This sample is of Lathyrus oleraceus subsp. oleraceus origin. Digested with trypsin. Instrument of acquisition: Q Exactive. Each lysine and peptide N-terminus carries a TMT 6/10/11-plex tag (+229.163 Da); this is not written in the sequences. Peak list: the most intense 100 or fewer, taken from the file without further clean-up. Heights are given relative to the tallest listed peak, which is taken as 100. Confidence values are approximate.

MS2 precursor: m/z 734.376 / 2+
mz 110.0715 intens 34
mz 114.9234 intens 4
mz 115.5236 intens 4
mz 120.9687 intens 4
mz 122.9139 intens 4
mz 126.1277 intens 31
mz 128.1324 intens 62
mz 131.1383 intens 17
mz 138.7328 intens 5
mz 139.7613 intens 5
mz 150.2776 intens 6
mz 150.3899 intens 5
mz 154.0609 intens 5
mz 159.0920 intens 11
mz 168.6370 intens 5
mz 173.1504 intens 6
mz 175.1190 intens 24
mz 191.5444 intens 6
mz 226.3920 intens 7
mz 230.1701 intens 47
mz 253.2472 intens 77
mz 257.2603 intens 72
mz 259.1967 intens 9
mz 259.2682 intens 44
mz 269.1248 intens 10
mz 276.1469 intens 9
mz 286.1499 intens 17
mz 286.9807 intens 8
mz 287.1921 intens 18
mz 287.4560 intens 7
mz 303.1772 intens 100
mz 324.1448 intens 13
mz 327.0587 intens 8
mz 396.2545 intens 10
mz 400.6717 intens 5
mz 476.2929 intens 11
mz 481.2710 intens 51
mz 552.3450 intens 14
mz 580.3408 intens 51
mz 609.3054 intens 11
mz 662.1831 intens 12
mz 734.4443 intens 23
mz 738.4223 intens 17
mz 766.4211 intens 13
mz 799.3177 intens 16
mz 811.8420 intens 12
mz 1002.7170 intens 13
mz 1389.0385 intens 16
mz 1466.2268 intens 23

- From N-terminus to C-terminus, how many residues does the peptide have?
  Peptide length = 10 residues.

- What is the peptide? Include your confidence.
  GHGVWHFDQR
Confidence: confident

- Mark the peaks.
  imm H = 110.0715, reporter = 126.1277, reporter = 128.1324, reporter = 131.1383, imm W = 159.0920, y1+ = 175.1190, cleaved tag = 230.1701, a1+ = 259.1967, y2-NH3+ = 286.1499, b1+ = 287.1921, y2+ = 303.1772, a2+ = 396.2545, b3+ = 481.2710, a4+ = 552.3450, b4+ = 580.3408, a5+ = 738.4223, b5+ = 766.4211

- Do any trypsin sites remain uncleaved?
  No site was missed.

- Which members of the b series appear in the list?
  b1, b3, b4 and b5.